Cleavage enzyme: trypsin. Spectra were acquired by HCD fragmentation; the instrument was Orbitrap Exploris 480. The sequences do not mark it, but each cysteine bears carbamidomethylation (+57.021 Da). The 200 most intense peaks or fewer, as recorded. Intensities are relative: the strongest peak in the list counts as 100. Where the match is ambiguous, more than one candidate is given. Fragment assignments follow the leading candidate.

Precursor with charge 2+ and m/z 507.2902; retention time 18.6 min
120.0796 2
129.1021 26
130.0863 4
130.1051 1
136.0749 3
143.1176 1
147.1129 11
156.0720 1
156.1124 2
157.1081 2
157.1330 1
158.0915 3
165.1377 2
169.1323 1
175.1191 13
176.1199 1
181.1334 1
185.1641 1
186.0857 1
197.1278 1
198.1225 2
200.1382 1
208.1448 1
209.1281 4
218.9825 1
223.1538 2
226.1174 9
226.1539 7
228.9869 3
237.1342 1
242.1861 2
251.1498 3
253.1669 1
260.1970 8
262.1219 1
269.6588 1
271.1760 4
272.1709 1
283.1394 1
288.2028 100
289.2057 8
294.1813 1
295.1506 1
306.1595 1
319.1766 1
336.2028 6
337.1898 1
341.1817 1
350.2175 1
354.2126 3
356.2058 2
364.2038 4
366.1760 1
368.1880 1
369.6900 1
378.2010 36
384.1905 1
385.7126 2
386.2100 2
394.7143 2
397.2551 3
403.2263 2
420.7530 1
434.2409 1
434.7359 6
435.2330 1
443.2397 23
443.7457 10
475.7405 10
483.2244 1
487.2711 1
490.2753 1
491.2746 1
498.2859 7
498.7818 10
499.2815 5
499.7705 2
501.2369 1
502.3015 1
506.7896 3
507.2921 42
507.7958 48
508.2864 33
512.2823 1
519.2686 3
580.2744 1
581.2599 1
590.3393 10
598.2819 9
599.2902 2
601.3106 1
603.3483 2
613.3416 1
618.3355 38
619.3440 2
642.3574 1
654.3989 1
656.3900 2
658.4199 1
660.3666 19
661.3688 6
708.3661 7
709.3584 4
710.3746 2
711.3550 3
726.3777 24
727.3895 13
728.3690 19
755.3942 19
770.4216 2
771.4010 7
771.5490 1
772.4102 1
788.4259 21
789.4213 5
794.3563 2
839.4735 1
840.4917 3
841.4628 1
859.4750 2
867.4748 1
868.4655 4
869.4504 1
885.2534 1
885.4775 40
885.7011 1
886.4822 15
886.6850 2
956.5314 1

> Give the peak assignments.
m/z 175.1191: y1
m/z 288.2028: y2
m/z 403.2263: y3
m/z 502.3015: y4
m/z 603.3483: y5
m/z 660.3666: y6
m/z 788.4259: y7
m/z 394.7143: y7 2+
m/z 885.4775: y8
m/z 443.2397: y8 2+
m/z 226.1539: b2
m/z 354.2126: b3
m/z 512.2823: b5
m/z 726.3777: b7
m/z 839.4735: b8
m/z 157.1081: y1-H2O
m/z 158.0915: y1-NH3
m/z 271.1760: y2-NH3
m/z 642.3574: y6-H2O
m/z 770.4216: y7-H2O
m/z 771.4010: y7-NH3
m/z 385.7126: y7-H2O 2+
m/z 867.4748: y8-H2O
m/z 868.4655: y8-NH3
m/z 434.2409: y8-H2O 2+
m/z 434.7359: y8-NH3 2+
m/z 208.1448: b2-H2O
m/z 209.1281: b2-NH3
m/z 336.2028: b3-H2O
m/z 337.1898: b3-NH3
m/z 708.3661: b7-H2O
m/z 709.3584: b7-NH3
m/z 498.2859: precursor-H2O 2+
m/z 498.7818: precursor-NH3 2+
m/z 507.2921: precursor 2+
m/z 186.0857: QG internal
m/z 198.1225: PQ-CO internal
m/z 226.1174: PQ internal
m/z 283.1394: PQG internal
m/z 384.1905: PQGT internal
m/z 598.2819: PQGTVD internal
m/z 289.2057: y2 isotope
m/z 443.7457: y8 2+ isotope
m/z 499.2815: precursor-NH3 2+ isotope
m/z 507.7958: precursor 2+ isotope
m/z 599.2902: PQGTVD internal isotope
m/z 661.3688: y6 isotope
m/z 772.4102: y7-NH3 isotope
m/z 886.4822: y8 isotope

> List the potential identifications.
KPQGTVDLR
Confidence: 99%
Not ruled out: none found